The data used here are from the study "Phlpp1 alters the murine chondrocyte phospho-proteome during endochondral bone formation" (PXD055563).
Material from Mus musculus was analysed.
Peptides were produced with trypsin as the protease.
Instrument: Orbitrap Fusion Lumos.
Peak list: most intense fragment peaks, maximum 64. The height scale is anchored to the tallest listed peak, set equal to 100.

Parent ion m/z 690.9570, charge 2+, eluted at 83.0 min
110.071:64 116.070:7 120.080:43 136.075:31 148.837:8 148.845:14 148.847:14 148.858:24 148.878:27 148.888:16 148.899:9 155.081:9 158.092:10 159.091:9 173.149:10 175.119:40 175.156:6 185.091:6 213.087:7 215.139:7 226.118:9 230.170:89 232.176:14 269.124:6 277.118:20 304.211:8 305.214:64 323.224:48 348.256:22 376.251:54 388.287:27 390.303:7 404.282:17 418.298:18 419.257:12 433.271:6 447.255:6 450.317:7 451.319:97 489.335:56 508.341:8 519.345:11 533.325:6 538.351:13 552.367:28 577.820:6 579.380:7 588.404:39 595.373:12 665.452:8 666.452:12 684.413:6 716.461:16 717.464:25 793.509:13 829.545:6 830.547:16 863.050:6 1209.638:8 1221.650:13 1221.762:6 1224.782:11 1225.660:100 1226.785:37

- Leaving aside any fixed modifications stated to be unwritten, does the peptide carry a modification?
  Yes, it bears a TMTpro tag on the N-terminus and a TMTpro tag on K7.

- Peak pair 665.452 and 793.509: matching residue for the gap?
  That is a gap of 128.057, so it matches glutamine (Q) (residue mass 128.059).

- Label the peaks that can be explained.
  451.319	y1
552.367	y2
665.452	y3
793.509	y4
376.251	b1
489.335	b2
588.404	b3
716.461	b4
829.545	b5
348.256	a1
305.214	tag ion

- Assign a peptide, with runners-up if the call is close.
  [TMTpro]-ALVQLTK[TMTpro] (firm)

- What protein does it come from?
  Gem (Nuclear organelle) associated protein 4 (Gemin4, Q6P6L6), residues 30 to 36.

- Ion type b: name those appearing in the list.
  b1, b2, b3, b4 and b5.

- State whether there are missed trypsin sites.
  There are none.

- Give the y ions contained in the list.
  y1, y2, y3 and y4.